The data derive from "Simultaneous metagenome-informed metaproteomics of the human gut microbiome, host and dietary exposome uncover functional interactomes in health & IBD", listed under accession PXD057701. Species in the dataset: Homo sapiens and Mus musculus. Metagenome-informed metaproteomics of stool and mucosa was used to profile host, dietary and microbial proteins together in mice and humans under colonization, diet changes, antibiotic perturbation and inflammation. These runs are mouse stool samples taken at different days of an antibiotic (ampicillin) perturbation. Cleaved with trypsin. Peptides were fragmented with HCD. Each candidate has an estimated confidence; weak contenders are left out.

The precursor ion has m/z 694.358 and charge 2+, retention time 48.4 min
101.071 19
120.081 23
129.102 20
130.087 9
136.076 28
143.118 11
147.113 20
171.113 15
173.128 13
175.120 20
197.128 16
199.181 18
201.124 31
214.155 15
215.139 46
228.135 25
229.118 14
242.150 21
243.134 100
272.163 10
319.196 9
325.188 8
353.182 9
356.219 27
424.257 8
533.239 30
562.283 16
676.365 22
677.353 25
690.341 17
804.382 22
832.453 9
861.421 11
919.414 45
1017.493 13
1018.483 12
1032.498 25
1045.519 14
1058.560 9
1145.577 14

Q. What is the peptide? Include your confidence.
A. LELLDNGAGADATK
Probability: 99%

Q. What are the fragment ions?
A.
y1-H2O 129.102
y1-NH3 130.087
y1 147.113
int. LD-CO 201.124
a2 215.139
int. LD 229.118
b2 243.134
y3 319.196
b3 356.219
y6 562.283
y8 690.341
y9 804.382
y10 919.414
y11 1032.498
y12 1145.577

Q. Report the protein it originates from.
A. Calcium-activated chloride channel regulator 1 (CLCA1, A8K7I4, Homo sapiens), residues 640 to 653; it is shared, with other genes numbering 1.